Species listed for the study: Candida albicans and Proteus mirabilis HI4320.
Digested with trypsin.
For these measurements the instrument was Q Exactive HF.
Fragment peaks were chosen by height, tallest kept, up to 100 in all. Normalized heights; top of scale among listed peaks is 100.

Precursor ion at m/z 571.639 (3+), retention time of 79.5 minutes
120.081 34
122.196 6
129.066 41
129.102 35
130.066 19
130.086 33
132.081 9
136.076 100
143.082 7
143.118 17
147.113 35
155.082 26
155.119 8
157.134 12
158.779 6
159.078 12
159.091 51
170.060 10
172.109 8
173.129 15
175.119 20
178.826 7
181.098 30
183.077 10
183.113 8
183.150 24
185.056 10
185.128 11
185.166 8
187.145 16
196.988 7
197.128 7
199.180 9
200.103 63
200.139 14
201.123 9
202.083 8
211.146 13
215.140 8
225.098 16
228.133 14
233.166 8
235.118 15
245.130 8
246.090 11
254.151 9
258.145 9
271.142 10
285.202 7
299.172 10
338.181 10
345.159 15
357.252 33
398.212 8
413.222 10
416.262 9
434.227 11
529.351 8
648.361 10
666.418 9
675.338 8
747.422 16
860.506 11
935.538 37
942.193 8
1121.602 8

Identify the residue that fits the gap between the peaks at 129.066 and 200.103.
Between the peaks lies a gap of 71.037, matching alanine (A), for which the residue mass is 71.037.

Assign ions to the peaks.
y1 +K (147.113), y4 +SAE (434.227), y6 +TL (648.361), y7 +V (747.422), y8 +I (860.506), b2 +AG (129.066), b3 +A (200.103), b4 +A (271.142), y1-H2O (129.102), y1-NH3 (130.086), y2-H2O (258.145), y2-NH3²⁺ (130.066), b14-NH3²⁺ (675.338), a3 (172.109), internal-AQV (299.172), internal-SHI (338.181)

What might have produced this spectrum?
AGAAQVMSHIVTLSAEK (0.99)

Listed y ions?
y1, y4, y6, y7 and y8.

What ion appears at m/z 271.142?
That's b4 at m/z 271.142, in other words the first 4 residues (AGAA), charge 1+.

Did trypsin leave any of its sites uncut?
None were missed.

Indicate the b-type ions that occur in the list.
b2, b3 and b4.